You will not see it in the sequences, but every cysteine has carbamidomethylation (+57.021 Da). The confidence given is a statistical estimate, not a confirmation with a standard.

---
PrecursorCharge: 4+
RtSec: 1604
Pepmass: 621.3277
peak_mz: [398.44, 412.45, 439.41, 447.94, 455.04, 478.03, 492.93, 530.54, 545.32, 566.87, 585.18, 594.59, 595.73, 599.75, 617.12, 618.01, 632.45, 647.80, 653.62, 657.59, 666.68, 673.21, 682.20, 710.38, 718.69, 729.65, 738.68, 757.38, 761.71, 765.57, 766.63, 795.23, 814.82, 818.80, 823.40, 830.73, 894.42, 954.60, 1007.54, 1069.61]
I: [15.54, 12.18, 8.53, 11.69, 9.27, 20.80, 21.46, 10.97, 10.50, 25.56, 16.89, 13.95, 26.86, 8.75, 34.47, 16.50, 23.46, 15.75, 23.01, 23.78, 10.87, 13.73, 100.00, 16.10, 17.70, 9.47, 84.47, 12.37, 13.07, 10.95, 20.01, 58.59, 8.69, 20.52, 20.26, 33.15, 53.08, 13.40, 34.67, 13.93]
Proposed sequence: SDQHQNLAIIGHVDHGKSTLVGR [0.99]
Monoisotopic mass: 2481.2837 Da
Backbone bonds with an ion: 11 of 22
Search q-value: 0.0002
Precursor neutral mass: 2481.282 Da
Order not fixed by the main ion series: S1-N6, H15-K17, T19-R23
Peak identities: 545.32 is y5, 632.45 is y6, 954.60 is y9, 478.03 is y9++, 1069.61 is y10, 585.18 is y11++, 653.62 is y12++, 682.20 is y13++, 738.68 is y14++, 492.93 is y14+++, 795.23 is y15++, 830.73 is y16++, 710.38 is b6, 823.40 is b7, 412.45 is b7++, 894.42 is b8, 447.94 is b8++, 1007.54 is b9, 617.12 is precursor-H2O++++

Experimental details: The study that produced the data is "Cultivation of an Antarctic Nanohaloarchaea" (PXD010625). Conditions of this sample: run type: fraction series; organism: Candidatus Nanohaloarchaeum antarcticus with Halorubrum lacusprofundi (enrichment co-culture); material: cells (whole cell protein extract); extract: SDS-PAGE gel slice, in-gel trypsin digest; fraction: gel slice 52-95 kDa. The digestion used trypsin. Data were collected on Orbitrap Fusion Lumos. The fragment scans are low resolution (about ±0.5 m/z).